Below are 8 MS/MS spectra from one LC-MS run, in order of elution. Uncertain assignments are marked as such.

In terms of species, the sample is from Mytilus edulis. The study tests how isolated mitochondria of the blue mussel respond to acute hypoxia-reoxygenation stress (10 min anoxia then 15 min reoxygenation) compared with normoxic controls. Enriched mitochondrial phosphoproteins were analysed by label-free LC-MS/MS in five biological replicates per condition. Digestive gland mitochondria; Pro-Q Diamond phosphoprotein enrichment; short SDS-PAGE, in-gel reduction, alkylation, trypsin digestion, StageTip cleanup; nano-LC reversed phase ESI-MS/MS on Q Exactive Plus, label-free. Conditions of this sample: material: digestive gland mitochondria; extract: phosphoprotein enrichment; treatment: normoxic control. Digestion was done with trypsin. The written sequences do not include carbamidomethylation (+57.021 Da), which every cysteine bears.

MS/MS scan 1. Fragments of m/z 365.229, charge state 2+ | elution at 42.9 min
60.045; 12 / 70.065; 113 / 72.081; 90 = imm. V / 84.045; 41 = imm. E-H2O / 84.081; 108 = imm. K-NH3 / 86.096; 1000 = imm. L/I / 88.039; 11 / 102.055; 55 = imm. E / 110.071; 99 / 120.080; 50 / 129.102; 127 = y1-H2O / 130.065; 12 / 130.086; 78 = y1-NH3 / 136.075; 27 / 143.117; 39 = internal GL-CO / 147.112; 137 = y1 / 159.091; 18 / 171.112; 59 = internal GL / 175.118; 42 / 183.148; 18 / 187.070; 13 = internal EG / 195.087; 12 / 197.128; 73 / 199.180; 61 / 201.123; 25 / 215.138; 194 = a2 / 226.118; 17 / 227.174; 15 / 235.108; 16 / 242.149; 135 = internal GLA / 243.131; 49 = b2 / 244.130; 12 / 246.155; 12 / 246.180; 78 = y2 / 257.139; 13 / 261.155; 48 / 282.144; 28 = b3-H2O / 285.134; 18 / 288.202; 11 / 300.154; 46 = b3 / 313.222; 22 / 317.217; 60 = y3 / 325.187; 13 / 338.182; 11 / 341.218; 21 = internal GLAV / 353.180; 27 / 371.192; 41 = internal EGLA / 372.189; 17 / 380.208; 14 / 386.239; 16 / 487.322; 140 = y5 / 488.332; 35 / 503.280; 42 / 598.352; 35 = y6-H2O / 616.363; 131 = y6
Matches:
* LEGLAVK - 90%
Molecular formula: C33H60N8O10
Cleavages seen: 6 of 6
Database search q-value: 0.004
Order not shown by the fragments: none

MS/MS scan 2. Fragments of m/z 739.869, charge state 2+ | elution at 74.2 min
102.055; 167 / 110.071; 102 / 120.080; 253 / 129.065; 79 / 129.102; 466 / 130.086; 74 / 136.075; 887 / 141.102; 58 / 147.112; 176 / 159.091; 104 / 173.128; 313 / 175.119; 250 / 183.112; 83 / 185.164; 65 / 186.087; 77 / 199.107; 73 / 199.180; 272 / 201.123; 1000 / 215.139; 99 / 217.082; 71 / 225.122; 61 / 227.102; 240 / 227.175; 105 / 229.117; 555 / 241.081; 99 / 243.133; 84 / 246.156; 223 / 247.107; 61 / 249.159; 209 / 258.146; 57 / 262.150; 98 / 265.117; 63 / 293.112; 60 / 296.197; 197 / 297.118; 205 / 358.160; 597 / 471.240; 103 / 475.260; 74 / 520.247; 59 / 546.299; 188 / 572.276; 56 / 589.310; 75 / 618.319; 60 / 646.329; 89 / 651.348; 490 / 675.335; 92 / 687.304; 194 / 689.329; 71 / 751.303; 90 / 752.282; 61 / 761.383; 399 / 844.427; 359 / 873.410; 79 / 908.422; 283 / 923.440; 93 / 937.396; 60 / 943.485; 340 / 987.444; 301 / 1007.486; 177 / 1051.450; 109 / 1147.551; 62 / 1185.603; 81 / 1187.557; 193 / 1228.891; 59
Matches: no confident match

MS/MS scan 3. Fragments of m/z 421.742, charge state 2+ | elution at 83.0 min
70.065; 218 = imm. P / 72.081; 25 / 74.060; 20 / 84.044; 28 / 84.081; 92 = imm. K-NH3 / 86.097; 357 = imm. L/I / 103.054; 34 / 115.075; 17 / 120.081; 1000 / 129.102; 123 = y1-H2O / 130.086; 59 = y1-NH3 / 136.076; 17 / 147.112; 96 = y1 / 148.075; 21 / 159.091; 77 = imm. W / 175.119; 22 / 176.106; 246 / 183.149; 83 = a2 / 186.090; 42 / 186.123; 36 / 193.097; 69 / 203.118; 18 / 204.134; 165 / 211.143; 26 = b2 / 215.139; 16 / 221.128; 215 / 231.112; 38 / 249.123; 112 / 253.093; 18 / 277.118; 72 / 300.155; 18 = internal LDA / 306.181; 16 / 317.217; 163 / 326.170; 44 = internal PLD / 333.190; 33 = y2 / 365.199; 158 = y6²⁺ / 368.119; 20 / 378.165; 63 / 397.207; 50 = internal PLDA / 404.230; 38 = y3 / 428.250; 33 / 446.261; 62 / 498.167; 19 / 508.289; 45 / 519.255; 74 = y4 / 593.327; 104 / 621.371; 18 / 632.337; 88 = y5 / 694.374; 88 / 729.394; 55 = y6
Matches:
* LPLDAWK - 95%
Molecular formula: C41H63N9O10
Cleavages seen: 6 of 6
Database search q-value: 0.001
Order not shown by the fragments: none

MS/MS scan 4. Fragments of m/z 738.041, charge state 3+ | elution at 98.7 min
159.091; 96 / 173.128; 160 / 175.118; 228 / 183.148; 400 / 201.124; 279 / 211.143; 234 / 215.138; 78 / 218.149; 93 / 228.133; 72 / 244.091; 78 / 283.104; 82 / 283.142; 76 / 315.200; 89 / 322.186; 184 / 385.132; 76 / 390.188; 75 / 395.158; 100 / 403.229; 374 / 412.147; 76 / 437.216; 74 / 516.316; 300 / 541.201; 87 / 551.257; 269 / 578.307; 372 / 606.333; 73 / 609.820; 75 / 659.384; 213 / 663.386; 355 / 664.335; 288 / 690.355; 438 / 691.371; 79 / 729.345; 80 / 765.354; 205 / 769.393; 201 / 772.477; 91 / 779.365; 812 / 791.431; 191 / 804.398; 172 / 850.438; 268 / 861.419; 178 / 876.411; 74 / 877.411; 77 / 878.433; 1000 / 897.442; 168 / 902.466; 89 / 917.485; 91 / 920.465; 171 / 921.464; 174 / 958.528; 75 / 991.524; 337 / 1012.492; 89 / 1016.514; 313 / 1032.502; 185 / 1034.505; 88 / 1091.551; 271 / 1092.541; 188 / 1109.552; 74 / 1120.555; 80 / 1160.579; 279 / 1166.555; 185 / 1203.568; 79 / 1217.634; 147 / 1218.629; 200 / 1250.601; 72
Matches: no confident match

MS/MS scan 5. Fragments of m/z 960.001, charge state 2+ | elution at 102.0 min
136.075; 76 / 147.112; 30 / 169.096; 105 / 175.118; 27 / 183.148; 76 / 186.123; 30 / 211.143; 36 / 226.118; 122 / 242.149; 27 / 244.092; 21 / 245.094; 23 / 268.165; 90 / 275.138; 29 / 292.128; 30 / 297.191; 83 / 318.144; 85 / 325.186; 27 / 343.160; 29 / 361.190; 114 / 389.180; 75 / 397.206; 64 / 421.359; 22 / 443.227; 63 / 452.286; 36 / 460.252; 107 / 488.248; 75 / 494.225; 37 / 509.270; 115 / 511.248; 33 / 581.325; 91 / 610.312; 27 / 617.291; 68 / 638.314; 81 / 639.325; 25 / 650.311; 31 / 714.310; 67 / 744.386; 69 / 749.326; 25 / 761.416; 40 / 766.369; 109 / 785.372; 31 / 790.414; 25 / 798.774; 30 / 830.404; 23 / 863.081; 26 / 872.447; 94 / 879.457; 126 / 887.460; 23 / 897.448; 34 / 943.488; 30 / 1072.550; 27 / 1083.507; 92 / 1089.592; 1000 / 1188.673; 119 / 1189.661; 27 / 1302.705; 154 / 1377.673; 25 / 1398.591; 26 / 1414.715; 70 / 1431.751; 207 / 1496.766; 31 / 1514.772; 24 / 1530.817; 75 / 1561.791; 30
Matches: no peptide assigned

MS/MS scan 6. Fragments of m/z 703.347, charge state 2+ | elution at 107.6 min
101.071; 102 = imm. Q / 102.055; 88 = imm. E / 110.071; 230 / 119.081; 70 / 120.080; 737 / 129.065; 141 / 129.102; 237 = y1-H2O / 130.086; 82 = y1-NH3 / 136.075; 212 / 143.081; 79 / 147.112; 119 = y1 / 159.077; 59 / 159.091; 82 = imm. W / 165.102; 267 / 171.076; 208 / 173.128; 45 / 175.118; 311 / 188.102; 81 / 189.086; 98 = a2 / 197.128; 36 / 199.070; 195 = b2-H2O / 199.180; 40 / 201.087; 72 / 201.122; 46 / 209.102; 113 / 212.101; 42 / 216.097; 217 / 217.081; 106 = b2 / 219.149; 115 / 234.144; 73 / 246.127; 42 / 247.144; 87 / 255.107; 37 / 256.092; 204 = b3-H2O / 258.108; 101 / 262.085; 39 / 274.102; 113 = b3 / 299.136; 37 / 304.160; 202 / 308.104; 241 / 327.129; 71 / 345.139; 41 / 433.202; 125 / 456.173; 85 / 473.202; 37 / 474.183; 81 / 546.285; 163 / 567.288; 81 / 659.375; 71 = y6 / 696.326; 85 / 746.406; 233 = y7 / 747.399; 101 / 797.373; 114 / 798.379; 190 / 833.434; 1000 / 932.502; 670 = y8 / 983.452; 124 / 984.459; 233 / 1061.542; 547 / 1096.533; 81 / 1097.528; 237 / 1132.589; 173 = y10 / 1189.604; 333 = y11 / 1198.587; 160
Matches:
* SEGISWSVQLGDK - 65%
* none of these - 35%
Likely interfering peptide: FCIWTESAFSR/2 at m/z 702.32, with y1 175.12, b2 308.10, y5 567.29, y6 696.33, y7 797.37, y8 983.45, y9 1096.53

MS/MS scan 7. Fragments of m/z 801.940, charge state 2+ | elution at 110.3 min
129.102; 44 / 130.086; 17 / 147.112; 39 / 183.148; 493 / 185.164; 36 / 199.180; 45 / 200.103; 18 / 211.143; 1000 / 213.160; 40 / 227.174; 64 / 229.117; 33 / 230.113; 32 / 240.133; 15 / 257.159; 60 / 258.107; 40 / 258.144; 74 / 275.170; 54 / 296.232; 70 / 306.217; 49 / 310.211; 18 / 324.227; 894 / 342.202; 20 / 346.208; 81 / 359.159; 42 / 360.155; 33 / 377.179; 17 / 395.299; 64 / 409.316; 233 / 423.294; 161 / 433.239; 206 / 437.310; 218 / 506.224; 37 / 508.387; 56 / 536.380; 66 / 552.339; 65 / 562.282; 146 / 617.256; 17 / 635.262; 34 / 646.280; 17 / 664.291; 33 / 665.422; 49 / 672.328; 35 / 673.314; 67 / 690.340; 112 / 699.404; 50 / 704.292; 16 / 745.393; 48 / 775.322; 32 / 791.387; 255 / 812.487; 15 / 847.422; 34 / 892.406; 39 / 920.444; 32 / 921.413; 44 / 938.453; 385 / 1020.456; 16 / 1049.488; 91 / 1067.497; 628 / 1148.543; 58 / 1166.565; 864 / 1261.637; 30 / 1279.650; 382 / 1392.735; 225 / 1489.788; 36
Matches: unidentified

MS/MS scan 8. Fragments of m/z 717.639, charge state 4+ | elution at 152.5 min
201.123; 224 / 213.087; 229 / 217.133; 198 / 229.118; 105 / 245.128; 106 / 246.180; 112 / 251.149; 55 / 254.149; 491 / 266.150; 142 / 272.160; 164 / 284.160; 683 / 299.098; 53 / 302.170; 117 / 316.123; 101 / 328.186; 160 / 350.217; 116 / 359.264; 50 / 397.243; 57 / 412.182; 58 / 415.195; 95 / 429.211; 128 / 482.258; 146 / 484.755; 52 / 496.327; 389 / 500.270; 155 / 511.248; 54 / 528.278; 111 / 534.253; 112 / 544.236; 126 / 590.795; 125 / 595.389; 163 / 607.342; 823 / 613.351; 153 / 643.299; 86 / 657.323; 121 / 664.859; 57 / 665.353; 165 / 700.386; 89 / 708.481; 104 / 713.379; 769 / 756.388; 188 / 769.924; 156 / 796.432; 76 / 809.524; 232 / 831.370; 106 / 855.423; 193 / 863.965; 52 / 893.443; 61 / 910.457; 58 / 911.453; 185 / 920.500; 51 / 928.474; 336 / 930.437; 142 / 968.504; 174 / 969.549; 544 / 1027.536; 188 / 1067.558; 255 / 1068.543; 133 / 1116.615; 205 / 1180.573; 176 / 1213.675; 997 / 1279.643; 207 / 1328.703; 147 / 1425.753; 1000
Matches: unknown